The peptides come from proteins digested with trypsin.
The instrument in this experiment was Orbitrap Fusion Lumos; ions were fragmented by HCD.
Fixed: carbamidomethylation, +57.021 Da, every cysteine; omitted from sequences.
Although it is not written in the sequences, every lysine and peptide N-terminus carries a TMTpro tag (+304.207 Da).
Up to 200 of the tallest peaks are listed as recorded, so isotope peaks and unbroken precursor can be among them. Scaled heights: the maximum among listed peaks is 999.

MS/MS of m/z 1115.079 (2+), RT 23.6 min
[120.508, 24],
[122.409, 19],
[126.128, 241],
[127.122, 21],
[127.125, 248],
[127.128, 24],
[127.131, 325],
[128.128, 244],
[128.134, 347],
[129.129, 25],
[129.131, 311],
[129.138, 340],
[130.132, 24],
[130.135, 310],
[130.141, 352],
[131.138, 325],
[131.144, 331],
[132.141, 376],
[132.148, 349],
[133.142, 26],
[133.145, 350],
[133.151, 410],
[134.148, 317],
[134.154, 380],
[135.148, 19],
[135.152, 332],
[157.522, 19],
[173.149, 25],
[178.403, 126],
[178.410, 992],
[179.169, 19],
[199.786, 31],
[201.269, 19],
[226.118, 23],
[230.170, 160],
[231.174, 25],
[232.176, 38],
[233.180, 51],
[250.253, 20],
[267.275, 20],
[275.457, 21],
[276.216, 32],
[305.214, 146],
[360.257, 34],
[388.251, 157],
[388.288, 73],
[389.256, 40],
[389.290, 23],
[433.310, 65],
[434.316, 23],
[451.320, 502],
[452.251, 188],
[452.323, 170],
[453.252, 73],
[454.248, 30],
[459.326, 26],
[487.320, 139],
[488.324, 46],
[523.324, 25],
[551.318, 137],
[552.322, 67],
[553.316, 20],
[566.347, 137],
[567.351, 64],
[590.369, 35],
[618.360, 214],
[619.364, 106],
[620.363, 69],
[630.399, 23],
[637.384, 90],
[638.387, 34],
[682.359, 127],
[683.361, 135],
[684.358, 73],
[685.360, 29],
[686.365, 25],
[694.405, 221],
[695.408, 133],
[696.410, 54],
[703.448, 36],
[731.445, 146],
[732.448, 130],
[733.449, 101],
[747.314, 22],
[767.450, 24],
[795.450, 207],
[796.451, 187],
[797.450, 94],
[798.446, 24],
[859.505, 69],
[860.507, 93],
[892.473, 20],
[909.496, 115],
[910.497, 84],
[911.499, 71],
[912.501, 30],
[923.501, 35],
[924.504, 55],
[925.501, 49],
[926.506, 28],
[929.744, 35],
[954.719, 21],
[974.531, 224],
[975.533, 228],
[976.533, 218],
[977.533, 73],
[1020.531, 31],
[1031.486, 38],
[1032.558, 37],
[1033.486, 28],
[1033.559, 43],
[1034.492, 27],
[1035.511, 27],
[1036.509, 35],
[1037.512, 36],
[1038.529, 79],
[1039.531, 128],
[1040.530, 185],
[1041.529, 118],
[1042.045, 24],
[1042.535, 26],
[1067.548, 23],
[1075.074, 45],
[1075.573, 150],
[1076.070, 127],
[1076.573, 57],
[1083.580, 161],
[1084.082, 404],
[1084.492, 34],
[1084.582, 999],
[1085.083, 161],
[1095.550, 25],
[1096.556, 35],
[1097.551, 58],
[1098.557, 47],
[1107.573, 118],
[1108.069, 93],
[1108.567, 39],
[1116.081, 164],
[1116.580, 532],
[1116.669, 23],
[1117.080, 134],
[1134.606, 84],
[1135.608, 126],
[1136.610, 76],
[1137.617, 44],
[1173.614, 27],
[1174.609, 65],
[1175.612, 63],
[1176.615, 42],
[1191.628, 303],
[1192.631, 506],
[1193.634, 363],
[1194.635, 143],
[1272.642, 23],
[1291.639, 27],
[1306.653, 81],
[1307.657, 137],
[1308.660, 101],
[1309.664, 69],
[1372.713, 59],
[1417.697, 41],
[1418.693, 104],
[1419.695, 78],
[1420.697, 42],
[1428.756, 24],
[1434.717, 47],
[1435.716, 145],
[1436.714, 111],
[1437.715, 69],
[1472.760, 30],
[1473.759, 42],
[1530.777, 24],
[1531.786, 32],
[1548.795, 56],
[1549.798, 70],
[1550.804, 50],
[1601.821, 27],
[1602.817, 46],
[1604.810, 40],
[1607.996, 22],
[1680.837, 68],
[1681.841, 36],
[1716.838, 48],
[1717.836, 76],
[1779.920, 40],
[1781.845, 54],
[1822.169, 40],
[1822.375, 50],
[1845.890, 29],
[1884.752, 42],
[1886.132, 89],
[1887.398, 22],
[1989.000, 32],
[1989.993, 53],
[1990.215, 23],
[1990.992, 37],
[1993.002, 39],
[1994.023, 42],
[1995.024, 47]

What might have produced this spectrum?
M(ox)VMIQDGPQNTGADK
Conf.: 0.99

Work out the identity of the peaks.
451.320	y1 +K
566.347	y2 +D
637.384	y3 +A
694.405	y4 +G
909.496	y6 +NT
1134.606	y8 +PQ
1191.628	y9 +G
1306.653	y10 +D
452.251	b1 +M(ox)
551.318	b2 +V
682.359	b3 +M
795.450	b4 +I
923.501	b5 +Q
1038.529	b6 +D
1095.550	b7 +G
1434.717	b10 +PQN
433.310	y1-H2O
892.473	y6-NH3
1173.614	y9-H2O
1530.777	y12-NH3
487.320	b2-CH4SO
618.360	b3-CH4SO
731.445	b4-CH4SO
859.505	b5-CH4SO
974.531	b6-CH4SO
523.324	a2
767.450	a4
1067.548	a7
305.214	intact tag
126.128	tag reporter
127.122	tag reporter
127.125	tag reporter
127.128	tag reporter
127.131	tag reporter
128.128	tag reporter
128.134	tag reporter
129.129	tag reporter
129.131	tag reporter
129.138	tag reporter
130.132	tag reporter
130.135	tag reporter
130.141	tag reporter
131.138	tag reporter
131.144	tag reporter
132.141	tag reporter
132.148	tag reporter
133.142	tag reporter
133.145	tag reporter
133.151	tag reporter
134.148	tag reporter
134.154	tag reporter
135.148	tag reporter
135.152	tag reporter
434.316	y1-H2O isotope
452.323	y1 isotope
453.252	b1 isotope
488.324	b2-CH4SO isotope
552.322	b2 isotope
567.351	y2 isotope
619.364	b3-CH4SO isotope
620.363	b3-CH4SO 2nd isotope
638.387	y3 isotope
695.408	y4 isotope
696.410	y4 2nd isotope
732.448	b4-CH4SO isotope
733.449	b4-CH4SO 2nd isotope
796.451	b4 isotope
797.450	b4 2nd isotope
798.446	b4 3rd isotope
910.497	y6 isotope
911.499	y6 2nd isotope
912.501	y6 3rd isotope
975.533	b6-CH4SO isotope
976.533	b6-CH4SO 2nd isotope
977.533	b6-CH4SO 3rd isotope
1531.786	y12-NH3 isotope